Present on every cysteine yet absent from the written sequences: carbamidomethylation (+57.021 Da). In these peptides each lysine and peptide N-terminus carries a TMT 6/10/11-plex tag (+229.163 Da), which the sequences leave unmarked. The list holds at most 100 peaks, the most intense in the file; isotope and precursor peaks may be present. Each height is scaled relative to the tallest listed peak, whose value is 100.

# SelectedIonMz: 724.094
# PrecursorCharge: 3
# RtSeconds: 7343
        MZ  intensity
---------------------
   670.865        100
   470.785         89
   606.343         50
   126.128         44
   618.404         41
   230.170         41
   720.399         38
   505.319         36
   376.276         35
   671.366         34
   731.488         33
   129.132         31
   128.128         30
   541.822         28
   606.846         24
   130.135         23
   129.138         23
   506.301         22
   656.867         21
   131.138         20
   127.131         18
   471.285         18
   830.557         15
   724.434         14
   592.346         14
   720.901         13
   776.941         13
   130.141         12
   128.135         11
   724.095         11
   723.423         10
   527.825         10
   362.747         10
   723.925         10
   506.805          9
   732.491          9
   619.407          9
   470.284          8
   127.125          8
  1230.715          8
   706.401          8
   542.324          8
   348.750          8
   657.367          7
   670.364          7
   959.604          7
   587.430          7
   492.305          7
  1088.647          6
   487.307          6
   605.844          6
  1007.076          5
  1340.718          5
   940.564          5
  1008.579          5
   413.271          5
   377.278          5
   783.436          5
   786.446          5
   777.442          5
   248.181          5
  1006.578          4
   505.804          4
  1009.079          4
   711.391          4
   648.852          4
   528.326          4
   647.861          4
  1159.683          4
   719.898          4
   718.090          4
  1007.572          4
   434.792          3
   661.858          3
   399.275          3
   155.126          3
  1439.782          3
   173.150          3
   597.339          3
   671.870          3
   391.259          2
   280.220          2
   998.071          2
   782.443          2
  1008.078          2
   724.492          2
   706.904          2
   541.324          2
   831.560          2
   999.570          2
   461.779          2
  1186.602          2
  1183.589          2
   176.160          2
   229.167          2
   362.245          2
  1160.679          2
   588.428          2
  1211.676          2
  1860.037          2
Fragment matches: y1 (376.276) | y2 (505.319) | y3 (618.404) | y4 (731.488) | y5 (830.557) | y6 (959.604) | y7 (1088.647) | y8 (1159.683) | y9 (1230.715) | b1 (587.430) | b2^2+ (362.747) | b3^2+ (413.271) | b4 (940.564) | b4^2+ (470.785) | b5^2+ (506.301) | b6^2+ (541.822) | b7 (1211.676) | b7^2+ (606.343) | b8 (1340.718) | b8^2+ (670.865) | b9 (1439.782) | b9^2+ (720.399) | b10^2+ (776.941) | y2-H2O (487.307) | b4-H2O^2+ (461.779) | b7-H2O^2+ (597.339) | b8-H2O^2+ (661.858) | b9-H2O^2+ (711.391) | prec-H2O^3+ (718.090) | prec^3+ (724.095) | cleaved tag (230.170) | reporter ion (126.128) | reporter ion (127.125) | reporter ion (127.131) | reporter ion (128.128) | reporter ion (128.135) | reporter ion (129.132) | reporter ion (129.138) | reporter ion (130.135) | reporter ion (130.141) | reporter ion (131.138) | y1 iso1 (377.278) | b4^2+ iso1 (471.285) | b5^2+ iso1 (506.805) | b6^2+ iso1 (542.324) | b1 iso1 (588.428) | b7^2+ iso1 (606.846) | y3 iso1 (619.407) | b8^2+ iso1 (671.366) | b8^2+ iso2 (671.870) | b9^2+ iso1 (720.901) | prec^3+ iso1 (724.434) | y4 iso1 (732.491) | b10^2+ iso1 (777.442) | y5 iso1 (831.560) | y8 iso1 (1160.679)
Top hit: KHTDAAEEVLLEK 0.99
Modifications: only the fixed ones | Chemical formula: C88[13C]12H167N20[15N]3O29 | Explained intensity: 83% | Organism: Homo sapiens | Observed mass: 2169.260 Da | Termini: one end was not made by the enzyme | Stretches of unproven order: none

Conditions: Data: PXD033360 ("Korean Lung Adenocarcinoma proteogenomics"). The sample derives from Homo sapiens. The sample: material: lung tissue; clinical group: never-smoker lung adenocarcinoma without EGFR or ALK alteration; extract: tryptic peptides, high-pH reversed-phase fraction, global proteome; fraction: 11. The peptides come from proteins digested with trypsin. The instrument in this experiment was Q Exactive; ions were fragmented by HCD.